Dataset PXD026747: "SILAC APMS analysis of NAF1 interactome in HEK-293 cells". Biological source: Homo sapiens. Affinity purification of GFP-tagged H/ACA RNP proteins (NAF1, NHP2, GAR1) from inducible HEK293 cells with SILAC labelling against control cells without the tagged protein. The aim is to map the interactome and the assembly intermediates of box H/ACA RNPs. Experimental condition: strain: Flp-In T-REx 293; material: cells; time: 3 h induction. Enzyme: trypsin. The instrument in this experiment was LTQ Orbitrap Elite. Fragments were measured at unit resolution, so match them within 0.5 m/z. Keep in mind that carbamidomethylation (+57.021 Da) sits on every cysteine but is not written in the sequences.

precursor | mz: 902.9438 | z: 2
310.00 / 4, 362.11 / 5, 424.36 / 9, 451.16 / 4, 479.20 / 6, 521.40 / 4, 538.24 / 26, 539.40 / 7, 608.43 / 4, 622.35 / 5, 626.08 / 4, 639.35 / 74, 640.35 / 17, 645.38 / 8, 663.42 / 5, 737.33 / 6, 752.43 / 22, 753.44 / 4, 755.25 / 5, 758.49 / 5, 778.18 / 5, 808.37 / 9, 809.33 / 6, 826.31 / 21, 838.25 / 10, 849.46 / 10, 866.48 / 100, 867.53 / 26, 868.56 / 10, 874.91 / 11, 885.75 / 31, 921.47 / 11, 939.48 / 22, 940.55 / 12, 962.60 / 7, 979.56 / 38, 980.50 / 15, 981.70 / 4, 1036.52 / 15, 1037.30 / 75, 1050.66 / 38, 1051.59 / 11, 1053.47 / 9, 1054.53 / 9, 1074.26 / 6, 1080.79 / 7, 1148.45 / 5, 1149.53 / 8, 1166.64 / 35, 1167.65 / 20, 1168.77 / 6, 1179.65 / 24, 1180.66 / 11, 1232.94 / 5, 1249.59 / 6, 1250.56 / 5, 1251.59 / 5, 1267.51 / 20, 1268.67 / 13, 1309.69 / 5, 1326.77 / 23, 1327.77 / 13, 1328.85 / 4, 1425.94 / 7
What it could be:
1) YSEVFEAINITNNER[+6.0201], confident, 99%
Elemental formula: C72[13C]6H119N21O28 | Monoisotopic mass: 1803.8735 Da | Species: Homo sapiens | Neutral mass: 1803.873 Da | Residues the ladder does not order: Y1-V4, N13-R15
Labelled peaks:
  866.48 y(7)
  639.35 y(5)
  1050.66 y(9)
  979.56 y(8)
  1166.64 b(10)
  867.53 y(7) iso1
  538.24 y(4)
  1179.65 y(10)
  1326.77 y(11)
  939.48 b(8)
  752.43 y(6)
  826.31 b(7)
  1267.51 b(11)
  1167.65 b(10) iso1
  640.35 y(5) iso1
  1036.52 b(9)-NH3
  980.50 y(8) iso1
  1327.77 y(11) iso1
  1268.67 b(11) iso1
  940.55 b(8) iso1
  1180.66 y(10) iso1
  1051.59 y(9) iso1
  921.47 b(8)-H2O
  849.46 y(7)-NH3
  424.36 y(3)
  808.37 b(7)-H2O
  1053.47 b(9)
  1149.53 b(10)-NH3
  539.40 y(4) iso1
  962.60 y(8)-NH3
  479.20 b(4)
  809.33 b(7)-H2O iso1
  737.33 b(6)-H2O
  1249.59 b(11)-H2O
  1148.45 b(10)-H2O
  1309.69 y(11)-NH3
  622.35 y(5)-NH3
  755.25 b(6)
  362.11 b(3)-H2O
  608.43 b(5)-H2O
  753.44 y(6) iso1
  521.40 y(4)-NH3
  451.16 a(4)